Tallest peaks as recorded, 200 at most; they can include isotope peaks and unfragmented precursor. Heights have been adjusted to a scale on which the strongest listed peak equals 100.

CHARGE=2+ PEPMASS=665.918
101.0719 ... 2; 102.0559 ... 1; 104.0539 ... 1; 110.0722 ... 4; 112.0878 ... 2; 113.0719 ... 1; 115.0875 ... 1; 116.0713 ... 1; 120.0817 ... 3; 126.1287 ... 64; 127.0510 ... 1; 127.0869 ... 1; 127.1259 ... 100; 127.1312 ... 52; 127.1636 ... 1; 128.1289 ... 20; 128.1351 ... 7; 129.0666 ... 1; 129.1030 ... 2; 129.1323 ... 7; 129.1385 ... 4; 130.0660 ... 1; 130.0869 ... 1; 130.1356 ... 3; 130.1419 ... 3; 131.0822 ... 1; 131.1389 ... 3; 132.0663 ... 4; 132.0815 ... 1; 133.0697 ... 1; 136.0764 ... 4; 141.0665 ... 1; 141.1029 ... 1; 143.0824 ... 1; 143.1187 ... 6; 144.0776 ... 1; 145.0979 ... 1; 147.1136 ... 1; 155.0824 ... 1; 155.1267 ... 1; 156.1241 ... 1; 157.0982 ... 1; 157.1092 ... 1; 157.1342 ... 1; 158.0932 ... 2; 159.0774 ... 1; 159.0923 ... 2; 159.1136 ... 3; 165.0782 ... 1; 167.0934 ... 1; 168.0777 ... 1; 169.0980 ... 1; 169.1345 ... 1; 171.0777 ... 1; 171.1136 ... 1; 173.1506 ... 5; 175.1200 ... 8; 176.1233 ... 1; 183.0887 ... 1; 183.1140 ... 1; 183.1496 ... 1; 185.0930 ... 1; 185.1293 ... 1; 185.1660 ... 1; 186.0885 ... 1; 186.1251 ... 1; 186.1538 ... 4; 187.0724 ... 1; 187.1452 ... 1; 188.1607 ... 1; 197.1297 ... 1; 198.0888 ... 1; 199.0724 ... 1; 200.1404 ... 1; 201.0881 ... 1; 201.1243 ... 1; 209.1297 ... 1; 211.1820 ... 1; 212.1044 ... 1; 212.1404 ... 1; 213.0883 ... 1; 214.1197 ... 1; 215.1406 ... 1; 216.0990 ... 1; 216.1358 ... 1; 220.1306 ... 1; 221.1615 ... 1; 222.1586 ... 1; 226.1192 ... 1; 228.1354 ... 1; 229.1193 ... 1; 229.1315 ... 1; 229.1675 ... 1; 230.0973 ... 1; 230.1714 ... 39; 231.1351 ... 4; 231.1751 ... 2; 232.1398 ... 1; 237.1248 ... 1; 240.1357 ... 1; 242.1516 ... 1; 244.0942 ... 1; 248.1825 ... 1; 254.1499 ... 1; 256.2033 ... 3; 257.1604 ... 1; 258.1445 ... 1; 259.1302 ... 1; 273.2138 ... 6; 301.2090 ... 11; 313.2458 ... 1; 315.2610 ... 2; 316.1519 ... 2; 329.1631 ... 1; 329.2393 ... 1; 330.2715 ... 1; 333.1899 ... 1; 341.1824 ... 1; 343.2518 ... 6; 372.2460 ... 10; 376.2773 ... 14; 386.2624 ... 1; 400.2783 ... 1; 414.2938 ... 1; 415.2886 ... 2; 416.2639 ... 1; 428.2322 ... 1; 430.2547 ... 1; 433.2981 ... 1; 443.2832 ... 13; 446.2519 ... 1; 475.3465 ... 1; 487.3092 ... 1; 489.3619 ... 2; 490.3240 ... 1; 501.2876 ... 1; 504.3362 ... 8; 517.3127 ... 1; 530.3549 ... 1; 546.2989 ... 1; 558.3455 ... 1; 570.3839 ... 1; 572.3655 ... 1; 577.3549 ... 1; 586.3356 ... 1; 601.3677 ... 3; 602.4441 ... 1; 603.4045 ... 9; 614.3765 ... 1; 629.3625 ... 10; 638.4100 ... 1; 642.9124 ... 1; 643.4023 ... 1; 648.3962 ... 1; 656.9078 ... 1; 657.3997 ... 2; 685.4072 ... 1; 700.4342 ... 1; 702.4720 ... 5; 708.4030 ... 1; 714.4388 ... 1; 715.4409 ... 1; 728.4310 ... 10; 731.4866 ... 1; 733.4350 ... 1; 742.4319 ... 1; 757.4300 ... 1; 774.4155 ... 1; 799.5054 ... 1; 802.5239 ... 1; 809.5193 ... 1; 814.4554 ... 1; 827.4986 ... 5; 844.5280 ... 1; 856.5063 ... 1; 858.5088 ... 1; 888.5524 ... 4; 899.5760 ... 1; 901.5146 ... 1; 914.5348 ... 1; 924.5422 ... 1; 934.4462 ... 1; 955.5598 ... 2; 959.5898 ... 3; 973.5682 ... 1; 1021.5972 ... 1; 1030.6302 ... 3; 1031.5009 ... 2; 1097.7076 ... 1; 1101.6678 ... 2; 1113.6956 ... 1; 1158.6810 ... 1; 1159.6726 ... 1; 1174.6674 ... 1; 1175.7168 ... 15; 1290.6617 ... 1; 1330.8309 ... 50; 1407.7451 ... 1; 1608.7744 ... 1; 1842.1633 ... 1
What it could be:
1. [TMT6plex]-AAAWVVQK[TMT6plex] (99%)
Modifications: a TMT 6/10/11-plex tag on the N-terminus and a TMT 6/10/11-plex tag on K8
Elemental formula: C57[13C]8H105N13[15N]2O14
Calculated mass: 1329.8175 Da
Intensity explained: 73%
Protein: 3-isopropylmalate dehydratase large subunit (leuC3, Q0K8G8)
Residues: 357-364
Organism: Cupriavidus necator
Neutral mass: 1329.821 Da
Stretches of unproven order: none
Peak assignments: Imm-Q 101.0719, reporter ion 126.1287, reporter ion 127.1259, reporter ion 127.1312, reporter ion 128.1289, reporter ion 128.1351, reporter ion 129.1323, reporter ion 129.1385, reporter ion 130.1356, reporter ion 130.1419, reporter ion 131.1389, Imm-W 159.0923, tag ion 230.1714, tag ion+i 231.1751, a1 273.2138, b1 301.2090, int(AAW) 329.1631, b2 372.2460, y1 376.2773, a3 415.2886, int(AAWV) 428.2322, b3 443.2832, y2-NH3 487.3092, y2 504.3362, a4 601.3677, y3 603.4045, b4 629.3625, p-H2O²⁺ 656.9078, p-NH3²⁺ 657.3997, a5 700.4342, y4 702.4720, b5 728.4310, a6 799.5054, b6 827.4986, y5 888.5524, b7 955.5598, y6 959.5898, y7 1030.6302, p 1330.8309

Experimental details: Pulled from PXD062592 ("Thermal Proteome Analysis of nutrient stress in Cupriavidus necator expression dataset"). The sample material stems from Cupriavidus necator H16. Sample details: strain: H16; material: cells. The digest was prepared with trypsin. The instrument used was Q Exactive. Fragment peaks have been charge-reduced to 1+ wherever their charge could be determined.